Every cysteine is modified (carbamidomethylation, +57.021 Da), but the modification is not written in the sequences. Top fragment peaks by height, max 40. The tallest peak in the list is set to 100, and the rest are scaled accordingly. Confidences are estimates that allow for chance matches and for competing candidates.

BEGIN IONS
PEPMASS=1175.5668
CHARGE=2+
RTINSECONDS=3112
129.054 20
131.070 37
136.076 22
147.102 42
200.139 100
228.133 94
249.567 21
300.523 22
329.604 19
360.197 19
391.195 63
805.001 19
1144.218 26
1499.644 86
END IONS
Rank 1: NIYLTFVPDEEIGGHEGIEAF
Estimated confidence: toss-up, 60%
Precursor neutral mass: 2349.119 Da
Assignments: 1499.64 (y14), 228.13 (b2), 391.20 (b3), 200.14 (a2), 136.08 (imm Y)

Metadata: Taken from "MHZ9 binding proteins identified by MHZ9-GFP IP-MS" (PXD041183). Sampled organism(s): Oryza sativa. Recorded for this sample: material: etiolated seedlings; treatment: ethylene; dose: 10 μL/L; time: 8 h ethylene, 2-day-old seedlings; extract: GFP-Trap immunoprecipitation. Digestion enzyme: trypsin. Instrument = Q Exactive.